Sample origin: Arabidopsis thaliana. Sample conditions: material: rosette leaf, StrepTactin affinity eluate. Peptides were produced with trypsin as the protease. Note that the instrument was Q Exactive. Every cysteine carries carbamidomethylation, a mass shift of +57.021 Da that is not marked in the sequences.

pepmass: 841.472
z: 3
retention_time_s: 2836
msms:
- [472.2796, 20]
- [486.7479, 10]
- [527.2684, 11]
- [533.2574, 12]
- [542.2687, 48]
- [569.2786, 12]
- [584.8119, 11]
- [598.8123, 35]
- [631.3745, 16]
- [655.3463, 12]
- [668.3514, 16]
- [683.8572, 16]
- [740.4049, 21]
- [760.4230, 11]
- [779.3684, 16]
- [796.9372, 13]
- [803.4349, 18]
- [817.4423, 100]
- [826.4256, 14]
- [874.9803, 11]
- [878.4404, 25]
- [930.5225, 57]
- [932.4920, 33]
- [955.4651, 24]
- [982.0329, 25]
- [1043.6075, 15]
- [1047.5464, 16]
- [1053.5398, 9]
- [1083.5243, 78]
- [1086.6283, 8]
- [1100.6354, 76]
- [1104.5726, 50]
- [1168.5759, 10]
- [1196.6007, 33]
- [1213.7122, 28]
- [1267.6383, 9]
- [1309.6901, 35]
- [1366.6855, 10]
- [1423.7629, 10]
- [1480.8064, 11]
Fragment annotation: [(631.3745, "y7"), (760.4230, "y8"), (817.4423, "y9"), (930.5225, "y10"), (1043.6075, "y11"), (1100.6354, "y12"), (1213.7122, "y13"), (569.2786, "b5"), (668.3514, "b6"), (826.4256, "b8"), (955.4651, "b9"), (1083.5243, "b10"), (542.2687, "b10^2"), (1196.6007, "b11"), (598.8123, "b11^2"), (1309.6901, "b12"), (655.3463, "b12^2"), (740.4049, "b14^2"), (796.9372, "b15^2"), (533.2574, "b10-H2O^2")]
Proposed sequence: LGHNFVGTEQILLGLIGEGTGIAAK(me)
Conf.: unlikely
Other candidates: LGHNFVGTEQILLGLIGE(me)GTGIAAK [unlikely]
The peaks do not settle the modification site.
Precursor neutral mass: 2521.394 Da